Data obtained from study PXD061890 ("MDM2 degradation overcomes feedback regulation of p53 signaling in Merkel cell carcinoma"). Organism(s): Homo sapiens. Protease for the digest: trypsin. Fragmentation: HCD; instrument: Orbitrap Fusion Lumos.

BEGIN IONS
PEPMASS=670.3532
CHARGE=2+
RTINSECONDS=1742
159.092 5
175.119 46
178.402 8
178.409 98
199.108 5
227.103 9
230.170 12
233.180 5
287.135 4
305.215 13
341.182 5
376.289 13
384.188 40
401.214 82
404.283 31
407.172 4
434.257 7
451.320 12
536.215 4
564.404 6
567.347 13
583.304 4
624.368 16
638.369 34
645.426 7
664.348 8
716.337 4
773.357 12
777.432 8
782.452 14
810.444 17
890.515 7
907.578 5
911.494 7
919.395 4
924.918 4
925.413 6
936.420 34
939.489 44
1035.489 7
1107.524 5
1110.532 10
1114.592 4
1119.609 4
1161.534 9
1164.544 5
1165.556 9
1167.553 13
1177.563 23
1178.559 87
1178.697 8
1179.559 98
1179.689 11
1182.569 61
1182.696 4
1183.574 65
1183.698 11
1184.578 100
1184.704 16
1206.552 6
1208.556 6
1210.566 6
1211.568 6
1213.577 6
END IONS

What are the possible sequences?
[+304.2071]-VYGWEPER (prob. 99%)

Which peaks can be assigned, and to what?
175.119 y1, 401.214 y3, 716.337 y5, 773.357 y6, 936.420 y7, 404.283 b1, 567.347 b2, 624.368 b3, 810.444 b4, 939.489 b5, 287.135 y2-NH3, 384.188 y3-NH3, 919.395 y7-NH3, 376.289 a1, 782.452 a4, 911.494 a5, 407.172 YGW internal, 536.215 YGWE internal, 159.092 immonium W, 305.215 whole tag

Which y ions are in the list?
y1, y3, y5, y6 and y7.

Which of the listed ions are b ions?
b1, b2, b3, b4 and b5.

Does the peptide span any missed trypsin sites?
Zero.